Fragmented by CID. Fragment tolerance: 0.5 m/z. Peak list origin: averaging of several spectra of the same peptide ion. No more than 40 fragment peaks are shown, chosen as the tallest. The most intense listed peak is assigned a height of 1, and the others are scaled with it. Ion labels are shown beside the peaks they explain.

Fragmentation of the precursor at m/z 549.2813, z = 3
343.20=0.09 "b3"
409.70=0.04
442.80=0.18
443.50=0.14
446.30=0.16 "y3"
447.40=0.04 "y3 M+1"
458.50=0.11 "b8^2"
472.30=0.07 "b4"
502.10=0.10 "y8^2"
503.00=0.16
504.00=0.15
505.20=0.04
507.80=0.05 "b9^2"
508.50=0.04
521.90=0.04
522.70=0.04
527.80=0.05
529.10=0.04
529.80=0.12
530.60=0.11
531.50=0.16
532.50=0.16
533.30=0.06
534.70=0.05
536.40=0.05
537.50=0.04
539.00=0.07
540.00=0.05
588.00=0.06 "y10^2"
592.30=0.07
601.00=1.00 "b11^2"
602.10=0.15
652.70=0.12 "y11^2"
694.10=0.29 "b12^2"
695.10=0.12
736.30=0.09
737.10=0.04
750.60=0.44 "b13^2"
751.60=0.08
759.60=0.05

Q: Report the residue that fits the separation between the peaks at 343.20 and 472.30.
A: The gap is 129.10, which matches glutamate (E), residue mass 129.04.

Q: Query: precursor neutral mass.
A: The neutral mass is 1644.822 Da, from (m/z − 1.00728) × 3.

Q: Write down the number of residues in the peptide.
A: The peptide is 14 residues long.

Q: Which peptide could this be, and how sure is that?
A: RADEATRDVADWLK, probability 0.99

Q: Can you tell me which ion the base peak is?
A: Ion: b11^2. m/z: 601.00. Corresponds to the first 11 residues (RADEATRDVAD), charge 2+.

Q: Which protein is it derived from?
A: Ribonuclease R (rnr, P21499), residues 622 to 635.